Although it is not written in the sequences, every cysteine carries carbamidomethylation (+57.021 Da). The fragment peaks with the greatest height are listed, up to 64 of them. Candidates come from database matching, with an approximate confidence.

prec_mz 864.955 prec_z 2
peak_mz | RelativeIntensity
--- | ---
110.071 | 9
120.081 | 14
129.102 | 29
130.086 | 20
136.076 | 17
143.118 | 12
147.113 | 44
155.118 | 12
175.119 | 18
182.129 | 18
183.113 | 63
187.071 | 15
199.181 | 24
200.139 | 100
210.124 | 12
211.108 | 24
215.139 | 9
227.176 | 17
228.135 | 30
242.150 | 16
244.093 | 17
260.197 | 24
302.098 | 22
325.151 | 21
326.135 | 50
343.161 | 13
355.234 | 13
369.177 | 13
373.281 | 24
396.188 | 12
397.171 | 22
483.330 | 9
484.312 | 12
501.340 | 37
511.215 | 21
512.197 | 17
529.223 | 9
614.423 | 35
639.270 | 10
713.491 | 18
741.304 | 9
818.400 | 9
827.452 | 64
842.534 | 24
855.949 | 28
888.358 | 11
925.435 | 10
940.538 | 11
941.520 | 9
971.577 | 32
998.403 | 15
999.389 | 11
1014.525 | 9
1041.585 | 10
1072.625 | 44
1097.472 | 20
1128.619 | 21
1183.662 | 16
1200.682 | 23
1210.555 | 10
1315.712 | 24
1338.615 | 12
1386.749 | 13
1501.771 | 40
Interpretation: QVDADQTEEVIQLIK
Conf.: confident, 99%
Competing matches: none close
Modifications: none | Chemical formula: C74H125N19O28 | Monoisotopic mass: 1727.8941 Da | Matched intensity: 75% | Backbone bonds with an ion: 13 of 14 | Measured neutral mass: 1727.895 Da | Cleavage: one end was not made by the enzyme
Annotated peaks: 147.113 -> y1, 260.197 -> y2, 373.281 -> y3, 501.340 -> y4, 614.423 -> y5, 713.491 -> y6, 842.534 -> y7, 971.577 -> y8, 1072.625 -> y9, 1200.682 -> y10, 1315.712 -> y11, 1386.749 -> y12, 1501.771 -> y13, 228.135 -> b2, 343.161 -> b3, 529.223 -> b5, 129.102 -> y1-H2O, 130.086 -> y1-NH3, 483.330 -> y4-H2O, 484.312 -> y4-NH3, 1183.662 -> y10-NH3, 210.124 -> b2-H2O, 211.108 -> b2-NH3, 325.151 -> b3-H2O, 326.135 -> b3-NH3, 396.188 -> b4-H2O, 397.171 -> b4-NH3, 511.215 -> b5-H2O, 512.197 -> b5-NH3, 639.270 -> b6-H2O, 741.304 -> b7-NH3, 998.403 -> b9-H2O, 999.389 -> b9-NH3, 1097.472 -> b10-H2O, 1210.555 -> b11-H2O, 1338.615 -> b12-H2O, 200.139 -> a2, 855.949 -> prec-H2O 2+, 187.071 -> int DA, 199.181 -> int LI-CO, 227.176 -> int LI, 242.150 -> int IQ, 244.093 -> int DQ, 302.098 -> int DAD, 355.234 -> int IQL

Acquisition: Peptides were produced with trypsin as the protease. Note that the data were acquired on Orbitrap Exploris 480 with HCD fragmentation.